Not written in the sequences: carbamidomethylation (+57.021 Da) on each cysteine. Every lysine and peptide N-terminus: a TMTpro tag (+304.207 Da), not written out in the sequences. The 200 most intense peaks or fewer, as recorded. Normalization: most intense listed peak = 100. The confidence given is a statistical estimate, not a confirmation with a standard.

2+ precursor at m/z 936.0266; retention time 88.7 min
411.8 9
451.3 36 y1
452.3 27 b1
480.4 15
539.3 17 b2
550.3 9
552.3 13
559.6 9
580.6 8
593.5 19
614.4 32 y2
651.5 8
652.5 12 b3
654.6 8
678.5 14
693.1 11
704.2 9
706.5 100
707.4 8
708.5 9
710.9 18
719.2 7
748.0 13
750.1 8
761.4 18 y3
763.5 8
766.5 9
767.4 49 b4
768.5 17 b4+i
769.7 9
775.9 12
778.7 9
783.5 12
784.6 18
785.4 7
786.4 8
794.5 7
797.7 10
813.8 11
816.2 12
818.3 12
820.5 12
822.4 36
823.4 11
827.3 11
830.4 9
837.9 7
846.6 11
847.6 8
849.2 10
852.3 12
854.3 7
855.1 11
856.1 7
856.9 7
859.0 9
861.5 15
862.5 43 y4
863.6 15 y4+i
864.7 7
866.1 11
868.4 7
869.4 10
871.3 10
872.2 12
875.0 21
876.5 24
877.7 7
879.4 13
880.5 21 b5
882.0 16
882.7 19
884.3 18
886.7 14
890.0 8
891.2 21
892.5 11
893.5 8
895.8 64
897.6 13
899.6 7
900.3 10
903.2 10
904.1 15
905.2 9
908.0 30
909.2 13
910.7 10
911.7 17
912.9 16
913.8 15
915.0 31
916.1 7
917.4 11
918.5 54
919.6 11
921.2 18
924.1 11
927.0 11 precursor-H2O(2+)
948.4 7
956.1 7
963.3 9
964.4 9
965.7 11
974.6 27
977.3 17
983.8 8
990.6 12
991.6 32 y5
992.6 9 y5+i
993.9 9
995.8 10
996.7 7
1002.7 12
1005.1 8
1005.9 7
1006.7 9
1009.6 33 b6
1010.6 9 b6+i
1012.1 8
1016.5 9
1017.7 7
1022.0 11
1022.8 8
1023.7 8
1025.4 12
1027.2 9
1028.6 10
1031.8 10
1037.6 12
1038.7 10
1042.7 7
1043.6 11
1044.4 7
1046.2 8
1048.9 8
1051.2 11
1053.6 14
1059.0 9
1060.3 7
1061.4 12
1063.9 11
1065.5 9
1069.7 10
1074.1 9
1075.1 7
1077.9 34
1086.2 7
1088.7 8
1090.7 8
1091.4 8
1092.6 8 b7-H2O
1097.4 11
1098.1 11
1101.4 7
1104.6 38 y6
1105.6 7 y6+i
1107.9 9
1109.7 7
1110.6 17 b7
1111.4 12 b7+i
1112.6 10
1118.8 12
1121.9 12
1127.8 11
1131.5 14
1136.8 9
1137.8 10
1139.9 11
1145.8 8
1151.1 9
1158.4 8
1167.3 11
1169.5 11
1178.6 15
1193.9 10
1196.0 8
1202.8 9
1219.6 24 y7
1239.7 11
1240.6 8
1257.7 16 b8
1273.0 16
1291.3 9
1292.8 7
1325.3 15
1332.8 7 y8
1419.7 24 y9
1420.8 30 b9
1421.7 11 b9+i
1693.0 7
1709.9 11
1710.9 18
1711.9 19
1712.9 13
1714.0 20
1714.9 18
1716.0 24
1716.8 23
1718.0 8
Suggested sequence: FSIDIETFYK
Chance of being right: 0.99
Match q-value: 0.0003 | Protein's organism: Homo sapiens | Neutral mass: 1870.039 Da | Stretches of unproven order: none

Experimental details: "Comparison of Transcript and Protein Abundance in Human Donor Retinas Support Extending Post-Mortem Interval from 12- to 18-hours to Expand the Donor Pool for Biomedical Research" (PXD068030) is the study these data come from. The sample was taken from Homo sapiens. Sample conditions: material: retina (macular punch inferior to fovea); mixed in multiplex: post-mortem interval 12 h and 18 h, 7 donors; fraction: high pH fraction 32% acetonitrile. The protease here was trypsin. Tandem mass spectra were obtained on Orbitrap Eclipse by means of CID fragmentation. Fragment m/z values are accurate only to about 0.5.